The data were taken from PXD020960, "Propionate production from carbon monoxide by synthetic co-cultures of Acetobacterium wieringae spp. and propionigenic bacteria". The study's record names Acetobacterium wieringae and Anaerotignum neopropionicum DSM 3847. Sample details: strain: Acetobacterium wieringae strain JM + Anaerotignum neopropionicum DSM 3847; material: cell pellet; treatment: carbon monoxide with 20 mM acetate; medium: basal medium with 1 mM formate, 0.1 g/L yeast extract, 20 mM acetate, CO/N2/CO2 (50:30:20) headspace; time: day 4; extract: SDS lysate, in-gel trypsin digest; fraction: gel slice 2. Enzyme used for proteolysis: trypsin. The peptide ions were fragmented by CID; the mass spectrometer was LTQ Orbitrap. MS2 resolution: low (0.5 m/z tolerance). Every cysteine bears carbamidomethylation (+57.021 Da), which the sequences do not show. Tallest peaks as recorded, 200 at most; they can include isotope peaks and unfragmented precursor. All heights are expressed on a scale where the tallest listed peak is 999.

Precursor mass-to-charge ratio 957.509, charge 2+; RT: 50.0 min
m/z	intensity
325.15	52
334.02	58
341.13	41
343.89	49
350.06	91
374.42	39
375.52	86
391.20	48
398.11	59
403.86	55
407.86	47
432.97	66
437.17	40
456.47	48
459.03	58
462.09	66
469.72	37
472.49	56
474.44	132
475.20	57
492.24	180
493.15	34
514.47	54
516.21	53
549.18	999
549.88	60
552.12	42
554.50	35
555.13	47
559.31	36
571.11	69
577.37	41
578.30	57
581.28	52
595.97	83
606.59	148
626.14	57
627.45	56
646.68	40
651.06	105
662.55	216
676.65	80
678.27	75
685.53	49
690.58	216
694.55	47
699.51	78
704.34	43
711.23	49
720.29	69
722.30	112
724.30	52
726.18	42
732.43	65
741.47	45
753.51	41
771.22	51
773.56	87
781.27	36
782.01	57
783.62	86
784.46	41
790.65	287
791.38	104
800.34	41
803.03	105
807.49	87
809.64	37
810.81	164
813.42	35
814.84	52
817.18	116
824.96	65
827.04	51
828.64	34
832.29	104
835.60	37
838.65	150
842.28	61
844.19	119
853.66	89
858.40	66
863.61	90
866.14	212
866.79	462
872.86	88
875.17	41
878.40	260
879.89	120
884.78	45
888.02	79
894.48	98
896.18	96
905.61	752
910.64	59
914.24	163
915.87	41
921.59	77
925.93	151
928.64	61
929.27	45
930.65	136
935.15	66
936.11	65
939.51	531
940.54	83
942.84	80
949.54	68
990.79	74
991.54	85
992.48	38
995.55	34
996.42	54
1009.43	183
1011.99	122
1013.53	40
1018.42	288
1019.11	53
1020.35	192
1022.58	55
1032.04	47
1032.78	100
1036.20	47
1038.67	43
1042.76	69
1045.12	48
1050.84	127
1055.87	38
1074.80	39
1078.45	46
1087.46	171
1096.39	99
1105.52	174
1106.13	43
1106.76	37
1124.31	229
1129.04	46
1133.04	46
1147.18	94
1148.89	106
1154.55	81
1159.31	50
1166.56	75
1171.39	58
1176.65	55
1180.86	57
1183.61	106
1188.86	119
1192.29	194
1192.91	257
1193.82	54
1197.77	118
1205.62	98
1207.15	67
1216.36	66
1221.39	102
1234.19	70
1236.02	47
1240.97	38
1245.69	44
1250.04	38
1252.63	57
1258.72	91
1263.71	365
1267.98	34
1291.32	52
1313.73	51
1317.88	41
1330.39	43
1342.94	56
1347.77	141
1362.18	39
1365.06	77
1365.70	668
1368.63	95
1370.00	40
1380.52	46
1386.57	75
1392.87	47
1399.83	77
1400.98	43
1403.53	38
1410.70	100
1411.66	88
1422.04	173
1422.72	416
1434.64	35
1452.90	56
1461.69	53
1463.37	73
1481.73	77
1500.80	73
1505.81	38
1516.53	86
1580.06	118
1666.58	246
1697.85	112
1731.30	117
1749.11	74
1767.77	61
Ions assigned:
b3: 334.02
y4: 492.24
y4 13C: 493.15
y5: 549.18
b6: 651.06
y6: 662.55
b7-H2O: 704.34
b7: 722.30
b8-H2O: 791.38
b9-H2O: 878.40
y8: 905.61
b10-H2O: 991.54
b10-H2O 13C: 992.48
b10: 1009.43
y9: 1018.42
y10-H2O: 1087.46
y10: 1105.52
y12-H2O: 1245.69
b12: 1252.63
y12: 1263.71
b13-H2O: 1347.77
b13: 1365.70
y13: 1410.70
y13 13C: 1411.66
b14: 1422.72
y14: 1481.73
b17: 1767.77
Top candidate: YGLVAFASSLDQIGPFTK 99%
Chemical formula: C90H136N20O26 | Monoisotopic mass: 1912.9935 Da | Intensity explained: 30% | Backbone bonds with an ion: 12 of 17 | Protein match: Glutamyl-tRNA(Gln) amidotransferase subunit A (gatA, A0ABY6HF40) | Organism: Acetobacterium wieringae | Precursor neutral mass: 1913.003 Da